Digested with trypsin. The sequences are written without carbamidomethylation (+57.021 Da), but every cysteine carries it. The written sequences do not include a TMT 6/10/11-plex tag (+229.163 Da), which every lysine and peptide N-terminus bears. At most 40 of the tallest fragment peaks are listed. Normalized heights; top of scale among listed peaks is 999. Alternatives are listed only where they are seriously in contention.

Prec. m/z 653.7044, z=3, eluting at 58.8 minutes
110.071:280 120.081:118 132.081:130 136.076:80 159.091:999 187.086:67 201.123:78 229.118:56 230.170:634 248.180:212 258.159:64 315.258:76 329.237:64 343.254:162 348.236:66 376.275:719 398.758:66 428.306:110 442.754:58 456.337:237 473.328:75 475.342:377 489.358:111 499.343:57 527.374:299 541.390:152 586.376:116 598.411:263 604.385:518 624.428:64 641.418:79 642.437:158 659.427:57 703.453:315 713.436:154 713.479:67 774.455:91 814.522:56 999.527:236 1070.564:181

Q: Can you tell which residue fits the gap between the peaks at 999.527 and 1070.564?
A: Gap 71.037: alanine (A), residue mass 71.037.

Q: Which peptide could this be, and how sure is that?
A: IIAADNGDAWVEVK
Probability correct: 0.99

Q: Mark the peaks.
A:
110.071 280 ?
120.081 118 ?
132.081 130 ?
136.076 80 ?
159.091 999 imm(W)
187.086 67 ?
201.123 78 int. VE-CO
229.118 56 int. VE
230.170 634 tag ion
248.180 212 ?
258.159 64 ?
315.258 76 a1
329.237 64 ?
343.254 162 b1
348.236 66 ?
376.275 719 y1
398.758 66 ?
428.306 110 ?
442.754 58 ?
456.337 237 b2
473.328 75 ?
475.342 377 y2
489.358 111 ?
499.343 57 ?
527.374 299 b3
541.390 152 ?
586.376 116 y3-H2O
598.411 263 b4
604.385 518 y3
624.428 64 ?
641.418 79 ?
642.437 158 ?
659.427 57 ?
703.453 315 y4
713.436 154 b5
713.479 67 ?
774.455 91 ?
814.522 56 ?
999.527 236 b8
1070.564 181 b9

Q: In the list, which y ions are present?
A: y1, y2, y3 and y4.